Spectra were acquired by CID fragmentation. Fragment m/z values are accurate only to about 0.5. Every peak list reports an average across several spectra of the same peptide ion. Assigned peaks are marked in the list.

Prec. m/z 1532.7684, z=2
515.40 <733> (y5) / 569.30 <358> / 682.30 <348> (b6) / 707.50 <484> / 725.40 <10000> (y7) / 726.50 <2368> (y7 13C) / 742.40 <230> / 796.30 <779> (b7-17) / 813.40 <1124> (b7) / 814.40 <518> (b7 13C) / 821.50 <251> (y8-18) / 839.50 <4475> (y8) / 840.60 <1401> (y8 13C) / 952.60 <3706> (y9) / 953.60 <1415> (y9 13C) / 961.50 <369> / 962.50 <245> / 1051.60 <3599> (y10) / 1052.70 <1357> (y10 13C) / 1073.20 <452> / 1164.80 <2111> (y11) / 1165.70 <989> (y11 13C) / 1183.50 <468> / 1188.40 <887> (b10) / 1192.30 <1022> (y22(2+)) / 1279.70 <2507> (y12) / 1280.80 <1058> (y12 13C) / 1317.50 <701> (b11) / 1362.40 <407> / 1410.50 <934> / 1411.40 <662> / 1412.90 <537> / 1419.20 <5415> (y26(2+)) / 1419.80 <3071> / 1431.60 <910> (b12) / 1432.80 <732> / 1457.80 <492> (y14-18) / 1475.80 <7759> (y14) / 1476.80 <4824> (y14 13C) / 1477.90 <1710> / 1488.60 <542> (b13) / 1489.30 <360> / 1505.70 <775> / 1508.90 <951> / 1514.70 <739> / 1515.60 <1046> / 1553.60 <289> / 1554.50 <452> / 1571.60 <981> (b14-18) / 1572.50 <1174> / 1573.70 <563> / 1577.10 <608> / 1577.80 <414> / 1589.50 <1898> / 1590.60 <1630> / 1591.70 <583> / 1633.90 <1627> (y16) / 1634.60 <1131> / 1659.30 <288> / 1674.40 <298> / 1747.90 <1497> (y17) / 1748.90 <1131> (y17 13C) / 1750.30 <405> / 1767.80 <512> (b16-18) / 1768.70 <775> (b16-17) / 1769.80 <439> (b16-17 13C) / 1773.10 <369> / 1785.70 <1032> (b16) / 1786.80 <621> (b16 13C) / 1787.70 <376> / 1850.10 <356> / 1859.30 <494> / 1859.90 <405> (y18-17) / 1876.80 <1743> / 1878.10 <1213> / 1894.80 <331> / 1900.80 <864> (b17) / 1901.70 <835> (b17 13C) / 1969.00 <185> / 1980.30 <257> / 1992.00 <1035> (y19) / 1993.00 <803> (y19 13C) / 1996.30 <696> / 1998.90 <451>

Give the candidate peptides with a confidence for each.
INPIEDMPYDENGTPVDIVLNPLGVPSR
How sure: 0.99

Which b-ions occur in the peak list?
b6, b7, b10, b11, b12, b13, b16 and b17.

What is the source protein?
DNA-directed RNA polymerase subunit beta (rpoB, P0A8V2), residues 1079 to 1106.